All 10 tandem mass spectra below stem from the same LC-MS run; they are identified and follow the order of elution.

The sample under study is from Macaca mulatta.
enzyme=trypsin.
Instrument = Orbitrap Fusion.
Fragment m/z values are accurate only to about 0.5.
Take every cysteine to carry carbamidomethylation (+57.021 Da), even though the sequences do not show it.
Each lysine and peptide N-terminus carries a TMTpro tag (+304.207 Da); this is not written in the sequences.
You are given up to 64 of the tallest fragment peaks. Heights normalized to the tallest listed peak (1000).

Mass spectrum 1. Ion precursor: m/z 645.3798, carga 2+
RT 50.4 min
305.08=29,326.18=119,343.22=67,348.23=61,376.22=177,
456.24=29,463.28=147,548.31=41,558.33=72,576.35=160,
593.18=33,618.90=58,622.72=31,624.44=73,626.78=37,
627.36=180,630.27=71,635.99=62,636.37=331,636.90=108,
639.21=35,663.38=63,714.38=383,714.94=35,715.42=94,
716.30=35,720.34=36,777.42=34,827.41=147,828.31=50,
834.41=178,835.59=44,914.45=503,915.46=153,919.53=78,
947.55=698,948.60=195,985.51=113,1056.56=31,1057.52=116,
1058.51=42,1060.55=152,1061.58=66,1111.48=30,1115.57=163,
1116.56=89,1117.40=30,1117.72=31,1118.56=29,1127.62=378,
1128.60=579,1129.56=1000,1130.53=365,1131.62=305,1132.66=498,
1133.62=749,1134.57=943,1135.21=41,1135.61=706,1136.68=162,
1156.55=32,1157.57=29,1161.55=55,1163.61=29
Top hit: ASISGGGLPAR
Estimated confidence: 0.99
Chemical formula: C49[13C]7H97N15[15N]2O17; Matched intensity: 37%
Labelled peaks: y(3)-NH3+ 326.18, y(3)+ 343.22, a(1)+ 348.23, b(1)+ 376.22, y(4)+ 456.24, b(2)+ 463.28, a(3)+ 548.31, b(3)-H2O+ 558.33, b(3)+ 576.35, y(7)+ 627.36, p-H2O++ 636.37, b(4)+ 663.38, y(8)+ 714.38, b(5)+ 720.34, b(6)+ 777.42, y(9)+ 827.41, y(9)+ iso1 828.31, b(7)+ 834.41, b(7)+ iso1 835.59, y(10)+ 914.45, y(10)+ iso1 915.46, a(8)+ 919.53, b(8)+ 947.55, b(8)+ iso1 948.60, b(10)+ 1115.57, b(10)+ iso1 1116.56

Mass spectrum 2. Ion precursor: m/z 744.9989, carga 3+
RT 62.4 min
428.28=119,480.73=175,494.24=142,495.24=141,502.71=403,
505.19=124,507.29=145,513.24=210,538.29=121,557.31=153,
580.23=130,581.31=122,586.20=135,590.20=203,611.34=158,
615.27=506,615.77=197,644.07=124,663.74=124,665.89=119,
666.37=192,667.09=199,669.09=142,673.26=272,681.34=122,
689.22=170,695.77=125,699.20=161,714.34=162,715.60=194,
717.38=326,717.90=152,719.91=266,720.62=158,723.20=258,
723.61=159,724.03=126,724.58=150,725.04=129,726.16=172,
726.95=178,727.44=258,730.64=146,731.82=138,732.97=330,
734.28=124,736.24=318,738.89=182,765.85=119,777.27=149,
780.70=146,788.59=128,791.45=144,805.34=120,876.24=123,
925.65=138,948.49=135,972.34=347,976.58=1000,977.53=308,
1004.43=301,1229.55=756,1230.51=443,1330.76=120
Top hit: CDHWTPCPSDTYAYR
Estimated confidence: 0.99
Chemical formula: C91[13C]7H138N24[15N]2O30S2; Matched intensity: 32%
Labelled peaks: b(5)++ 502.71, b(2)+ 580.23, y(10)++ 615.27, y(11)++ 665.89, y(5)+ 673.26, a(3)+ 689.22, b(9)-H2O++ 714.34, b(3)+ 717.38, b(9)++ 723.20, b(13)++ 948.49, y(8)+ 972.34, b(5)+ 1004.43, y(10)+ 1229.55, y(10)+ iso1 1230.51

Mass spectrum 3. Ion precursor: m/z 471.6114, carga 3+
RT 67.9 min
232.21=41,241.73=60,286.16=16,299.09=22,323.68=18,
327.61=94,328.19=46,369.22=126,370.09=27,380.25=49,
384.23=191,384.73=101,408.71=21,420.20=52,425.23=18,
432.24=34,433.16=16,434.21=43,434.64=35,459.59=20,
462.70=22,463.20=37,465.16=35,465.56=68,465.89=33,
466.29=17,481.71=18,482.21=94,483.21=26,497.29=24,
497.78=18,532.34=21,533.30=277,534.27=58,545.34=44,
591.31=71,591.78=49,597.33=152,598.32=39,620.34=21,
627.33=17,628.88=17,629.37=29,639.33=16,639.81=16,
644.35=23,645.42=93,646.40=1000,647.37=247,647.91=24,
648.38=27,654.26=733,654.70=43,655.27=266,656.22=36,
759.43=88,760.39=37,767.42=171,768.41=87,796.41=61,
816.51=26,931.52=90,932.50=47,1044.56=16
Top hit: DLLIGDIHGR
Estimated confidence: 0.99
Chemical formula: C56[13C]7H106N16[15N]2O18; Matched intensity: 73%
Labelled peaks: y(2)+ 232.21, y(4)++ 241.73, y(5)++ 299.09, y(6)++ 327.61, y(3)+ 369.22, y(3)+ iso1 370.09, y(7)++ 384.23, b(5)++ 408.71, b(1)+ 420.20, y(4)+ 482.21, y(4)+ iso1 483.21, y(9)++ 497.29, b(2)+ 533.30, b(2)+ iso1 534.27, b(8)++ 591.31, y(5)+ 597.33, y(5)+ iso1 598.32, b(3)+ 646.40, b(3)+ iso1 647.37, y(6)+ 654.26, b(4)+ 759.43, b(4)+ iso1 760.39, y(7)+ 767.42, y(7)+ iso1 768.41, b(5)+ 816.51, b(6)+ 931.52, b(6)+ iso1 932.50

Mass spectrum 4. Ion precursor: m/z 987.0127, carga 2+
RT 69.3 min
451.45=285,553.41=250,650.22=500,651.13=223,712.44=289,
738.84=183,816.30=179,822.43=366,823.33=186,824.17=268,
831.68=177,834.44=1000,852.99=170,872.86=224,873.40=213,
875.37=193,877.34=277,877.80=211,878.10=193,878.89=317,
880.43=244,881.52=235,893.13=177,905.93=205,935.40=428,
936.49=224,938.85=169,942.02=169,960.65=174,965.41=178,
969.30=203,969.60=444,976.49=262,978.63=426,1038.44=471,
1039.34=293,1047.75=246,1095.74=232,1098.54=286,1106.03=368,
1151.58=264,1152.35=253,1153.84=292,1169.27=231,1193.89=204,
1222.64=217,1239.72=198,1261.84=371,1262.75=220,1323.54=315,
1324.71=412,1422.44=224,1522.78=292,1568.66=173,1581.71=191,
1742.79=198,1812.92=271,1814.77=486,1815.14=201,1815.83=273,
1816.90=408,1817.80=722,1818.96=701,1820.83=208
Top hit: TEDTALYYCTK
Estimated confidence: 0.99
Chemical formula: C75[13C]14H139N15[15N]4O28S; Matched intensity: 29%
Labelled peaks: y(1)+ 451.45, b(3)+ 650.22, b(3)+ iso1 651.13, y(3)+ 712.44, b(5)+ 822.43, b(5)+ iso1 823.33, y(4)+ 875.37, b(6)+ 935.40, b(6)+ iso1 936.49, y(5)+ 1038.44, y(5)+ iso1 1039.34, b(7)+ 1098.54, y(6)+ 1151.58, y(7)+ 1222.64, b(8)+ 1261.84, b(8)+ iso1 1262.75, y(8)+ 1323.54, b(10)+ 1522.78

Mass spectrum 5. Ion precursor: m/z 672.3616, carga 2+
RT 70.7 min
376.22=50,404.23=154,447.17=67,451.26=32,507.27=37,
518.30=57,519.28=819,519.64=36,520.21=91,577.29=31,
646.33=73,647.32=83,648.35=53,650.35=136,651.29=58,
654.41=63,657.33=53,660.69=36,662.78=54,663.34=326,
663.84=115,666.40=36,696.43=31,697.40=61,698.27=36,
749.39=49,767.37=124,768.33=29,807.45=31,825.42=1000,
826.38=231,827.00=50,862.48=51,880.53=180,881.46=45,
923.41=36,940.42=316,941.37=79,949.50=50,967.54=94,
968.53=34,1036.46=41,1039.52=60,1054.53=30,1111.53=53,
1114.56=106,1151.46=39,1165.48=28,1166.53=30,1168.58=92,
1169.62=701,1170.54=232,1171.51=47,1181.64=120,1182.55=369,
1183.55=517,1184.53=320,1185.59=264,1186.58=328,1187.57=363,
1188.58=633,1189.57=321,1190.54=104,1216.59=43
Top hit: VDFTLSSDR
Estimated confidence: 0.99
Chemical formula: C52[13C]7H95N13[15N]2O20; Matched intensity: 49%
Labelled peaks: a(1)+ 376.22, b(1)+ 404.23, y(4)-NH3+ 447.17, b(2)+ 519.28, y(5)+ 577.29, p-H2O++ 663.34, b(3)+ 666.40, b(4)-H2O+ 749.39, b(4)+ 767.37, b(4)+ iso1 768.33, y(7)-H2O+ 807.45, y(7)+ 825.42, y(7)+ iso1 826.38, b(5)-H2O+ 862.48, b(5)+ 880.53, b(5)+ iso1 881.46, y(8)-NH3+ 923.41, y(8)+ 940.42, y(8)+ iso1 941.37, b(6)-H2O+ 949.50, b(6)+ 967.54, b(6)+ iso1 968.53, b(7)-H2O+ 1036.46, b(7)+ 1054.53, b(8)+ 1169.62, b(8)+ iso1 1170.54

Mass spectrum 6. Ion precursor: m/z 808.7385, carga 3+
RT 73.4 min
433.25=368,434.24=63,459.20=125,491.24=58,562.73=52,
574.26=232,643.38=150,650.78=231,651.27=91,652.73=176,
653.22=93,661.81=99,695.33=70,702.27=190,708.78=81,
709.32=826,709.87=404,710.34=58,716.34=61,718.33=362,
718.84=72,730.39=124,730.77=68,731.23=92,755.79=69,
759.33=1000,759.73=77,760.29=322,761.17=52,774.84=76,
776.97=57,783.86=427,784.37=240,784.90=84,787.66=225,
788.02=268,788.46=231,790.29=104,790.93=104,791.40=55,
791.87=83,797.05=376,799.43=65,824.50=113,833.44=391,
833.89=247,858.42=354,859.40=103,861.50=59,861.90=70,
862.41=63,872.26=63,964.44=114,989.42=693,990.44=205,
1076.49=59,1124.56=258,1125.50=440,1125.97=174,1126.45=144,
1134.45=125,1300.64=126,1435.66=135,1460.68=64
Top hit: QPLSSM[Oxidation]CPTIMVGQDGQVR
Estimated confidence: 0.99
Chemical formula: C94[13C]7H171N27[15N]2O33S3; Matched intensity: 64%
Labelled peaks: b(1)+ 433.25, b(1)+ iso1 434.24, y(4)+ 459.20, b(7)++ 562.73, y(5)+ 574.26, b(3)+ 643.38, y(12)++ 650.78, b(9)-H2O++ 652.73, b(9)++ 661.81, y(6)+ 702.27, b(10)-H2O++ 709.32, b(10)++ 718.33, b(4)+ 730.39, y(13)++ 730.77, y(7)+ 759.33, b(11)-H2O++ 774.84, b(11)++ 783.86, b(5)-H2O+ 799.43, b(12)-H2O++ 824.50, b(12)++ 833.44, y(8)+ 858.42, y(8)+ iso1 859.40, b(13)++ 861.90, b(6)+ 964.44, y(9)+ 989.42, y(9)+ iso1 990.44, b(17)++ 1076.49, b(7)+ 1124.56, b(18)++ 1125.50, y(12)+ 1300.64, b(10)+ 1435.66, y(13)+ 1460.68

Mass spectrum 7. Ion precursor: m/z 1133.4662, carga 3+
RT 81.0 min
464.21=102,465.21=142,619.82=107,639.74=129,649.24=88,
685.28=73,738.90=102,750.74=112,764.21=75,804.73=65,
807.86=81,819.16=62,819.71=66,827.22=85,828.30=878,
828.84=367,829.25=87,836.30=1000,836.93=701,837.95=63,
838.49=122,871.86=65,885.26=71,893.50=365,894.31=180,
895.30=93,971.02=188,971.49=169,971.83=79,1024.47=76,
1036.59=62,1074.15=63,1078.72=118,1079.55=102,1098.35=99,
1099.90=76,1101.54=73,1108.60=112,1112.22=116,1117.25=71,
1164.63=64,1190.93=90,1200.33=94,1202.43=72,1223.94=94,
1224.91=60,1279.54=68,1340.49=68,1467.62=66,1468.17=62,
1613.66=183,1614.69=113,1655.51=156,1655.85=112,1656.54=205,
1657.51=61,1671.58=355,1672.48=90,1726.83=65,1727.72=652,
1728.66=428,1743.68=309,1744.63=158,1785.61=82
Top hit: CPPAYGQCMMLNPPNYCEM[Oxidation]DGQCER
Estimated confidence: 0.90
Chemical formula: C132[13C]7H213N37[15N]2O46S7; Matched intensity: 41%; Species: Macaca mulatta
Labelled peaks: y(3)+ 464.21, b(1)+ 465.21, b(8)++ 619.82, y(5)+ 649.24, b(9)++ 685.28, b(10)++ 750.74, y(6)+ 764.21, y(13)-H2O++ 827.22, y(13)++ 836.30, y(14)++ or b(5)+ 893.50, b(16)++ 1099.90, y(9)+ 1200.33, y(24)++ 1467.62, b(11)+ 1613.66, b(11)+ iso1 1614.69, y(13)+ 1671.58, y(13)+ iso1 1672.48, b(12)+ 1727.72, b(12)+ iso1 1728.66, y(14)+ 1785.61

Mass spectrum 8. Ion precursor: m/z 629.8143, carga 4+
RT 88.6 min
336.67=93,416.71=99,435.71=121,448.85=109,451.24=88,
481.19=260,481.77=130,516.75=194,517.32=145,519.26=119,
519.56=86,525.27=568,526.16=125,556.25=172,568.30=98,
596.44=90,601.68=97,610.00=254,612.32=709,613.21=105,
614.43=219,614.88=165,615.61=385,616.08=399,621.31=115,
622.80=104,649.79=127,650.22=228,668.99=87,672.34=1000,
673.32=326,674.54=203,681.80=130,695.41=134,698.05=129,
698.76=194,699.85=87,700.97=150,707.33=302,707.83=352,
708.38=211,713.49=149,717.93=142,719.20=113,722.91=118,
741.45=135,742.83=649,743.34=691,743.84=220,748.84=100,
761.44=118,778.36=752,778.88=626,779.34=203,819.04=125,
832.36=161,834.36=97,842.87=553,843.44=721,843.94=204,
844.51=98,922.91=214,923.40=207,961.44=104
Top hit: YGFCEAADQFHVLDEVRR
Estimated confidence: 0.90
Chemical formula: C105[13C]7H167N29[15N]2O33S; Matched intensity: 35%; Species: Macaca mulatta
Labelled peaks: b(2)+ 525.27, b(2)+ iso1 526.16, y(15)+++ 615.61, y(10)++ 649.79, b(3)+ 672.34, b(3)+ iso1 673.32, y(11)++ 707.83, y(12)++ 743.34, y(13)++ 778.36, b(4)+ 832.36, y(14)++ 842.87, y(15)++ 922.91, b(5)+ 961.44

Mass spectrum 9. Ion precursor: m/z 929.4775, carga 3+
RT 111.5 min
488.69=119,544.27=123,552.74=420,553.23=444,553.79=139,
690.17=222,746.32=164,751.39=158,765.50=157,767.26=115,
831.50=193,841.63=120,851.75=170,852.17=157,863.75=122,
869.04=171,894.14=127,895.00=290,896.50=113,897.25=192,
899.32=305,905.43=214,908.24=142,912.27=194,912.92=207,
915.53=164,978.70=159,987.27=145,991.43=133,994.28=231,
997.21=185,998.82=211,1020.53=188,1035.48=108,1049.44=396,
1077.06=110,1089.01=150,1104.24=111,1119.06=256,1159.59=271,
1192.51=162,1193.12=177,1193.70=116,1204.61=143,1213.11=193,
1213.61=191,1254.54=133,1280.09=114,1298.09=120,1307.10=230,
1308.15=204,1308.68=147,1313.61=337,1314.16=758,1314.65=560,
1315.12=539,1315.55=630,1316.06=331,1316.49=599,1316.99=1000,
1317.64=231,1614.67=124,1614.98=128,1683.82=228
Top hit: VLNSIFFELEADEREPTESTR
Estimated confidence: 0.99
Chemical formula: C116[13C]7H193N29[15N]2O42; Matched intensity: 16%; Species: Macaca mulatta
Labelled peaks: y(9)++ 553.23, y(6)+ 690.17, y(13)++ 767.26, b(5)+ or y(14)++ 831.50, y(16)++ or b(6)+ 978.70, y(17)++ 1035.48, b(15)++ 1049.44, y(20)++ 1192.51, b(18)++ 1213.11, b(8)+ 1254.54, b(20)++ 1307.10

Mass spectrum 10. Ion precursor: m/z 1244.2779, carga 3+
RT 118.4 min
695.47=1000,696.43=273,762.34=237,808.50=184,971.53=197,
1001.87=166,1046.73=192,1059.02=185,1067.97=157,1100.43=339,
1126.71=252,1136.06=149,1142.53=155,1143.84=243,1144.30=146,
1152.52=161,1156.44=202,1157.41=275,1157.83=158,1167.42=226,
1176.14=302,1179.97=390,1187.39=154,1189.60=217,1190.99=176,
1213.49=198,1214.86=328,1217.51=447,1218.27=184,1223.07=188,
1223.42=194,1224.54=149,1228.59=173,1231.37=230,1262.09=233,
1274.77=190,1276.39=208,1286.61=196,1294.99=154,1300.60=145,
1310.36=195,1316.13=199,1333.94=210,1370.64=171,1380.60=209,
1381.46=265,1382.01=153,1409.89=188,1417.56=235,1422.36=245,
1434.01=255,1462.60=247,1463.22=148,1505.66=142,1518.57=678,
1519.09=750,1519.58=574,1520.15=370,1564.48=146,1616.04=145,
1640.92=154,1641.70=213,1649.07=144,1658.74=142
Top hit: MDCHGGVSGTIYEYGALTIDGEEYIPFK
Estimated confidence: 0.90
Chemical formula: C155[13C]14H254N34[15N]4O52S2; Matched intensity: 27%; Species: Macaca mulatta
Labelled peaks: y(3)+ 695.47, y(3)+ iso1 696.43, y(4)+ 808.50, y(5)+ 971.53, y(6)+ 1100.43, y(17)++ or b(19)-H2O++ 1156.44, y(18)++ 1213.49, b(20)++ 1223.42, y(8)+ 1286.61, b(22)++ 1316.13, b(23)++ 1380.60, b(25)++ 1519.09, y(11)+ 1616.04, b(27)++ 1640.92